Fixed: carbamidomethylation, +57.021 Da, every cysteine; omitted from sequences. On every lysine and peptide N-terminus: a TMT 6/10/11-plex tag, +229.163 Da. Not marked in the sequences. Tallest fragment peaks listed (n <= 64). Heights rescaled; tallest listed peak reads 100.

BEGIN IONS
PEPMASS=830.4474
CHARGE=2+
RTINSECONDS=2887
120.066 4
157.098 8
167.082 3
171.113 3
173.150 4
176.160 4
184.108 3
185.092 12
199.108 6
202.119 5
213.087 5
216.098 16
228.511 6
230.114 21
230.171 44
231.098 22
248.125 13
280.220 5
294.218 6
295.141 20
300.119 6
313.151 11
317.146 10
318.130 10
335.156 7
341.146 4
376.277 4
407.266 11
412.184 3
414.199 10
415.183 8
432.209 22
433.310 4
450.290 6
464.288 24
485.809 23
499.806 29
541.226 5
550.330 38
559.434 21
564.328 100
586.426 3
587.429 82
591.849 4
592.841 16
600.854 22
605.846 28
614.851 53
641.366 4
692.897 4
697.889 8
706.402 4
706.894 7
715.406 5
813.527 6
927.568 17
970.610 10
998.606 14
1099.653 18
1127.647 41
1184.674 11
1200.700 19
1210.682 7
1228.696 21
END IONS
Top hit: KPENAETPSQT (99%)
Monoisotopic mass: 1658.8881 Da
Backbone bonds with an ion: 9 of 10
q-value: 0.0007
From protein: Sterol 24-C-methyltransferase ERG6 (ERG6, P25087)
Location: 367-377
Specificity: one end was not made by the enzyme
Peaks accounted for: b6 2+ 564.33 | b1 587.43 | b7 2+ 614.85 | intact tag 230.17 | b6 1127.65 | b5 2+ 499.81 | b7-H2O 2+ 605.85 | y4 432.21 | y2-NH3 231.10 | a1 559.43 | b7 1228.70 | y2-H2O 230.11 | int(PSQ-H2O) 295.14 | a7 1200.70 | a6 1099.65 | b4 927.57 | int(SQ) 216.10 | b5 998.61 | y2 248.13 | int(PS) 185.09 | int(PSQ) 313.15 | y4-H2O 414.20 | y3-H2O 317.15 | y3-NH3 318.13 | a5 970.61 | b9-H2O 2+ 697.89 | y4-NH3 415.18 | int(PS-CO) 157.10 | b9 2+ 706.89 | y3 335.16 | b7-H2O 1210.68 | b3 813.53 | int(TP) 199.11 | int(PENAE) 541.23 | int(PEN) 341.15 | y1 120.07 | int(PS-H2O) 167.08 | int(PENA) 412.18 | int(TP-CO) 171.11

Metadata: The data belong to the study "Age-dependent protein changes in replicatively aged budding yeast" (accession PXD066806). Taxonomy: Saccharomyces cerevisiae. Sample details: strain: BY4743 (diploid); material: isolated nuclei. The sample was digested using trypsin. The measurements were made on Q Exactive.